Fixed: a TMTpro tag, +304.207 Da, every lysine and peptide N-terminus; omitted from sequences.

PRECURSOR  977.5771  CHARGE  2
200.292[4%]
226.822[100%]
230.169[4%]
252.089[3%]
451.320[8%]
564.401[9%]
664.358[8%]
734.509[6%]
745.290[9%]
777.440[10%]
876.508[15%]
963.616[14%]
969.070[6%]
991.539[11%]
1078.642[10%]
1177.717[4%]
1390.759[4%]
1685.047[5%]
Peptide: SSANIVN[Deamidated]GATAVIK
P(correct): 99%
Close rivals: none in contention
Precursor mass error: +0.2 ppm
Matched intensity: 46%
Bonds covered: 7 of 13
Precursor neutral mass: 1953.140 Da
Residues whose order the peaks leave open: S1-N4, G8-T10, A11-V12
Assignments: y(1)+ (451.320), y(2)+ (564.401), b(4)+ (664.358), y(4)+ (734.509), b(5)+ (777.440), b(6)+ (876.508), y(7)+ (963.616), precursor-NH3++ (969.070), b(7)+ (991.539), y(8)+ (1078.642), y(9)+ (1177.717), b(12)+ (1390.759)

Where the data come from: The peptides result from digestion with trypsin. Which instrument? Orbitrap Fusion Lumos.